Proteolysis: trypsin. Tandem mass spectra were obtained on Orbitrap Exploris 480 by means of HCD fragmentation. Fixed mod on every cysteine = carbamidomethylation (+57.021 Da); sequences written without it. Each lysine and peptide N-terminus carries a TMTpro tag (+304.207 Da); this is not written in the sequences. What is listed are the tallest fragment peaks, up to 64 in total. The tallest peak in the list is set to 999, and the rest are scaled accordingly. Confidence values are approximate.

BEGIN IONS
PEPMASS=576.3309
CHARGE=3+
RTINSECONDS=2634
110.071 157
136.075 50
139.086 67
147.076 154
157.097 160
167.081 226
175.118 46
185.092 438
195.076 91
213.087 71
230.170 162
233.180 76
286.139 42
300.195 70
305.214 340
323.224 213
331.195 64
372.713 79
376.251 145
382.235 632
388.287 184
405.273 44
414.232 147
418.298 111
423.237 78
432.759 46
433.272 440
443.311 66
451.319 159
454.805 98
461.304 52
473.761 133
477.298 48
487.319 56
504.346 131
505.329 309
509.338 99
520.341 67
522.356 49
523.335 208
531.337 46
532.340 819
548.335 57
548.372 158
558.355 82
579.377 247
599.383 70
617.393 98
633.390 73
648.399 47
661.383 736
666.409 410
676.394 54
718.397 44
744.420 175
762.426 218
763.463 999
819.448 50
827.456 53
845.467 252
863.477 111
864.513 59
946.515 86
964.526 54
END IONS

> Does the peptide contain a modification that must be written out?
Nope.

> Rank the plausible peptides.
1. AGVETTTPSKQ (99%)

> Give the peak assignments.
[(147.076, "y_1"), (157.097, "internal GV"), (167.081, "internal PS-H2O"), (185.092, "internal PS"), (286.139, "internal GVE"), (305.214, "intact tag"), (376.251, "b_1"), (382.235, "y_4^2"), (432.759, "y_5^2"), (433.272, "b_2"), (504.346, "a_3"), (520.341, "internal SK"), (532.340, "b_3"), (579.377, "y_2"), (599.383, "internal PSK-H2O"), (617.393, "internal PSK"), (633.390, "a_4"), (648.399, "y_3-H2O"), (661.383, "b_4"), (666.409, "y_3"), (744.420, "b_5-H2O"), (762.426, "b_5"), (763.463, "y_4"), (845.467, "b_6-H2O"), (863.477, "b_6"), (864.513, "y_5"), (946.515, "b_7-H2O"), (964.526, "b_7")]

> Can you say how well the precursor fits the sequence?
The error is -2.9 ppm relative to the theoretical m/z of 576.3325.

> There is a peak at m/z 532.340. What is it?
The m/z 532.340 peak is b_3, meaning the first 3 residues (AGV), charge 1+.

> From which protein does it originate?
Immunoglobulin lambda constant 2 (IGLC2, P0DOY2), residues 51 to 61 (not unique: other genes encoding it, 1).

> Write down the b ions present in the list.
b1, b2, b3, b4, b5, b6 and b7.